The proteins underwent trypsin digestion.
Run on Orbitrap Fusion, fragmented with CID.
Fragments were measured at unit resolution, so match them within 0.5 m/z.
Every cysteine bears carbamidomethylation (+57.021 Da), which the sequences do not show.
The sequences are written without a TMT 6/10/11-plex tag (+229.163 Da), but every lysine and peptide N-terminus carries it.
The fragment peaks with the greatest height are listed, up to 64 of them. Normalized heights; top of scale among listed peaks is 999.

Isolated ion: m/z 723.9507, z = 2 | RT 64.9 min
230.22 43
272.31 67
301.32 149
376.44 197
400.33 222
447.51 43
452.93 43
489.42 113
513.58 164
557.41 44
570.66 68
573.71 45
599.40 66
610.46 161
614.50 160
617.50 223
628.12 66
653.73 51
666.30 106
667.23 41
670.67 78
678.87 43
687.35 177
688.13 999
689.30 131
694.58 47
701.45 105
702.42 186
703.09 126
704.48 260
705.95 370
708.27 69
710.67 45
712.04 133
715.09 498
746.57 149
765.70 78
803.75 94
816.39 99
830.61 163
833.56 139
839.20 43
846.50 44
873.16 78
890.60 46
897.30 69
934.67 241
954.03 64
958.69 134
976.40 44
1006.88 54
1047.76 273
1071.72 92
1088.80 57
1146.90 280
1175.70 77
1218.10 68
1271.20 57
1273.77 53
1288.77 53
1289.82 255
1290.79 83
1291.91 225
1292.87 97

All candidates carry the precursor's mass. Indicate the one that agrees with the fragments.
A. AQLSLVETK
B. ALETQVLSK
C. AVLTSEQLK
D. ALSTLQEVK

AVLTSEQLK, candidate C. Tally of matched b and y ions: 6 for A, 7 for B, 17 for C and 6 for D.

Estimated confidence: 0.99
Explained peaks:
y1 +K: 376.44
y2 +L: 489.42
y3 +Q: 617.50
y4 +E: 746.57
y5 +S: 833.56
y6 +T: 934.67
y7 +L: 1047.76
y8 +V: 1146.90
b1 +A: 301.32
b2 +V: 400.33
b3 +L: 513.58
b4 +T: 614.50
b5 +S: 701.45
b6 +E: 830.61
b7 +Q: 958.69
b8 +L: 1071.72
prec-H2O^2: 715.09